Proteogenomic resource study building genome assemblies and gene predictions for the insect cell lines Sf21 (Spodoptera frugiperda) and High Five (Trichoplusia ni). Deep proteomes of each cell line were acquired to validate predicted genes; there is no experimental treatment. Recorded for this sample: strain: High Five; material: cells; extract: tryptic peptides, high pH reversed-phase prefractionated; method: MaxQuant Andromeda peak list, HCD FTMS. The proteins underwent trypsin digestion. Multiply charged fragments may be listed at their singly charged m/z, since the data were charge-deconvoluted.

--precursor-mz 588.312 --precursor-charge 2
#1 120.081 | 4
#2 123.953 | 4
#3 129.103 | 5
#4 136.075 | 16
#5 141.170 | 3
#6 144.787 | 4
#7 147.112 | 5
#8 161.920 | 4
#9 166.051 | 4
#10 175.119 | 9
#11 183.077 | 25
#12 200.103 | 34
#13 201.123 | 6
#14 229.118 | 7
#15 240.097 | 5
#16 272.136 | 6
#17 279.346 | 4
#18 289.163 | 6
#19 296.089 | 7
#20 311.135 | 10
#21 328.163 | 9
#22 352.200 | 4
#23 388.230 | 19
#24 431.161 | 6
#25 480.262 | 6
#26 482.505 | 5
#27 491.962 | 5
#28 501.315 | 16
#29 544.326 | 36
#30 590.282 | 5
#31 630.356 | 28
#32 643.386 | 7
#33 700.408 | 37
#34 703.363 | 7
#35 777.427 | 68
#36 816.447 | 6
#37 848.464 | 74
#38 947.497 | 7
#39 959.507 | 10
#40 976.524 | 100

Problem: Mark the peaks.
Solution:
976.524  y8+
848.464  y7+
777.427  y6+
200.103  b2+
630.356  y5+
183.077  b2-NH3+
388.230  y3+
501.315  y4+
311.135  b3-NH3+
328.163  b3+
175.119  y1+
289.163  y2+
272.136  y2-NH3+
120.081  imm F

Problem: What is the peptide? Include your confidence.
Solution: AQQAFEIVNR (confidence 0.99)

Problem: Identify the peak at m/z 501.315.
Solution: That peak, m/z 501.315, is y4+: the last 4 residues (IVNR), charge 1+.